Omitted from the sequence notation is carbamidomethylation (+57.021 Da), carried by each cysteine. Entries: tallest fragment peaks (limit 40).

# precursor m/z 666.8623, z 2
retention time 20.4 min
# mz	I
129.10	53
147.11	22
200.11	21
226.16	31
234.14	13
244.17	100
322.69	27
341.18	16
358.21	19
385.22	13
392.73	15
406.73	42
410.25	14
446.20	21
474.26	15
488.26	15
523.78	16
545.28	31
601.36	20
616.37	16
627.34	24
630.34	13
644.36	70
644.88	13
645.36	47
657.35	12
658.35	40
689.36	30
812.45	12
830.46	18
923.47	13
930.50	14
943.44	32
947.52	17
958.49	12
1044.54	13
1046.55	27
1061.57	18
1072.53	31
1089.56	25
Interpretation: [+43.0058]-RPIPHPAYNPK - 99%
Calculated monoisotopic mass: 1331.7099 Da
Bond coverage: 7 of 10
Order taken from the database: P2-I3, P4-H5, P6-A7
Marked peaks:
244.17,y2
644.36,b5
129.10,y1-H2O
406.73,b7++
658.35,prec-NH3++
1072.53,b9-NH3
226.16,y2-H2O
545.28,b9++
689.36,y6
322.69,b5++
1089.56,b9
627.34,b5-NH3
147.11,y1
200.11,b1
446.20,internal PAYN
358.21,y3
1061.57,a9
341.18,y3-NH3
616.37,a5
488.26,b8++
410.25,b3
923.47,y8
958.49,b8-NH3
812.45,b7

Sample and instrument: Taxonomy: Homo sapiens. Sample details: clinical group: histologically normal; time: adult; material: natural killer cells; extract: basic reversed-phase peptide fractionation; method: basic reversed-phase fractionation, LTQ Orbitrap Elite; fraction: 24. The protein sample was treated with trypsin for digestion. Fragmentation by HCD.